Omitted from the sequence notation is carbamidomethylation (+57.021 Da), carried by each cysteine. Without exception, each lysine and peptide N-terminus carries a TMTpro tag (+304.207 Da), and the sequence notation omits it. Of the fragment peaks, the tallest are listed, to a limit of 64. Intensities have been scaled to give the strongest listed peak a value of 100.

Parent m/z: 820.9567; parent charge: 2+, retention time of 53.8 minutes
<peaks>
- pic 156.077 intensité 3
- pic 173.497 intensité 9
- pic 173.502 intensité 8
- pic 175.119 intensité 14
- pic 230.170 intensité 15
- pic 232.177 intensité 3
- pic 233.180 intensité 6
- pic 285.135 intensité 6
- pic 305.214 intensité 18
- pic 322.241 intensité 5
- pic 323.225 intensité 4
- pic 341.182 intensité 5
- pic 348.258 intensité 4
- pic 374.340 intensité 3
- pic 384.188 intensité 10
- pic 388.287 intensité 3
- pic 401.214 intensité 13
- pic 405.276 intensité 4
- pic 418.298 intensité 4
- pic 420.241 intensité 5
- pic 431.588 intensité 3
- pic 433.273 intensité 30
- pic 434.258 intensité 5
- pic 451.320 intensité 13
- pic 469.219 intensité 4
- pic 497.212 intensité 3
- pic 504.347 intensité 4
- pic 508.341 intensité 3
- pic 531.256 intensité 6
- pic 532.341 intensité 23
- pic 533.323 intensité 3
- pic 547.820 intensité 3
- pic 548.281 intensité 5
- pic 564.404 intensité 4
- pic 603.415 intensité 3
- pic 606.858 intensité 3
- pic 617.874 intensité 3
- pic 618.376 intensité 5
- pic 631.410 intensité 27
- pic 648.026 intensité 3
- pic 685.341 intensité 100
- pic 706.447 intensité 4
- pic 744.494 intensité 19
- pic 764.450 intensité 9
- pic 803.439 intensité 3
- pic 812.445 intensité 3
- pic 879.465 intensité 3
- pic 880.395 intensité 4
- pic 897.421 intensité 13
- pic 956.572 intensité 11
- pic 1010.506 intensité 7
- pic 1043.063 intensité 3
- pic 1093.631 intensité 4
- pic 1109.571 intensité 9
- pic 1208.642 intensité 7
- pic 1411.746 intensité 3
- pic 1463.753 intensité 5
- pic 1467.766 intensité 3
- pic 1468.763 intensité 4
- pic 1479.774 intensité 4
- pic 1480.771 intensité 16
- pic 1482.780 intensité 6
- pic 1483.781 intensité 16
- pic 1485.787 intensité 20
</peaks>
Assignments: [(685.34, "y5"), (433.27, "b1"), (631.41, "b3"), (532.34, "b2"), (744.49, "b4"), (305.21, "intact tag"), (175.12, "y1"), (401.21, "y3"), (897.42, "y7"), (956.57, "b6"), (384.19, "y3-NH3"), (1109.57, "y9"), (1208.64, "y10"), (1010.51, "y8"), (531.26, "y4-NH3"), (285.14, "internal HF"), (548.28, "y4"), (1093.63, "b7"), (405.28, "a1"), (504.35, "a2"), (880.40, "y7-NH3"), (812.45, "p-NH3 2+"), (603.42, "a3"), (497.21, "internal PDHF")]
Best match: QVVLPDHFPER
How sure: 0.99
Mods: only the fixed ones | Chemical formula: C69[13C]7H118N18[15N]2O20 | Mass error: -1.1 ppm | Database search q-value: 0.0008 | Protein match: Potassium channel tetramerization domain containing 16 (Kctd16, A0ABK0M5I7) | Taxon: Rattus norvegicus | Observed mass: 1639.899 Da | Order not fixed by the main ion series: P5-D6, P9-E10

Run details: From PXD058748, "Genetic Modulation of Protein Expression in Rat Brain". Sample organism: Rattus norvegicus. Sample details: material: whole brain. The peptides result from digestion with trypsin. Fragment spectra were generated by HCD and measured on Orbitrap Fusion.